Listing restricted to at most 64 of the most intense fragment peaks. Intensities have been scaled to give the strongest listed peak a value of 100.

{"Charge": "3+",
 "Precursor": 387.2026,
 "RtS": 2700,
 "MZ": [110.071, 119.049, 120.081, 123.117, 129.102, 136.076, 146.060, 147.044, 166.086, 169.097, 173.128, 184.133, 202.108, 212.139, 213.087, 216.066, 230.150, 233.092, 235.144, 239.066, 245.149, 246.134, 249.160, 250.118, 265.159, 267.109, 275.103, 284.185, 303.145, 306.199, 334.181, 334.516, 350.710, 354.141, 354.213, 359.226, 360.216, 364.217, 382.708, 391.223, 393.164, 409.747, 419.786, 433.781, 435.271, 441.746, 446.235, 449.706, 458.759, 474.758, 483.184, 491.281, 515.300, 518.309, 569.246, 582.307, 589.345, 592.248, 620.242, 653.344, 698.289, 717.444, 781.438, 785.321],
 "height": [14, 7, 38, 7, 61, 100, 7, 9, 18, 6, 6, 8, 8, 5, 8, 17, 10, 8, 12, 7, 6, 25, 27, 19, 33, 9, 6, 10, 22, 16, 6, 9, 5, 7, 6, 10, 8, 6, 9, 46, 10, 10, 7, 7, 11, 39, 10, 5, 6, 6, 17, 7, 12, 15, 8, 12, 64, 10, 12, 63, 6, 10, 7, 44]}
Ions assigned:
mz,ion
166.086,y1
435.271,y3
582.307,y4
653.344,y5
781.438,y6
391.223,y6++
441.746,y7++
518.309,y4-CH4SO
589.345,y5-CH4SO
717.444,y6-CH4SO
359.226,y6-CH4SO++
382.708,y6-NH3++
409.747,y7-CH4SO++
250.118,a2
120.081,imm F
136.076,imm Y
Proposed peptide: NYTKAM[Oxidation]RLF - 0.99
Chemical formula: C52H82N14O14S; Calculated monoisotopic mass: 1158.5856 Da; Error: +0.3 ppm; Share of listed intensity explained: 45%; Bonds covered: 6 of 8; From protein: Acireductone dioxygenase (ADI1, Q9BV57); Protein positions: 141-149; Species: Homo sapiens; Order not fixed by the main ion series: N1-Y2, R7-L8

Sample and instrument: Taxon: Homo sapiens. Recorded for this sample: extract: HLA-I bound peptides (immunoprecipitation). The peptides under study were measured in the absence of a protease digestion step. Recorded with HCD fragmentation (instrument: Orbitrap Fusion Lumos).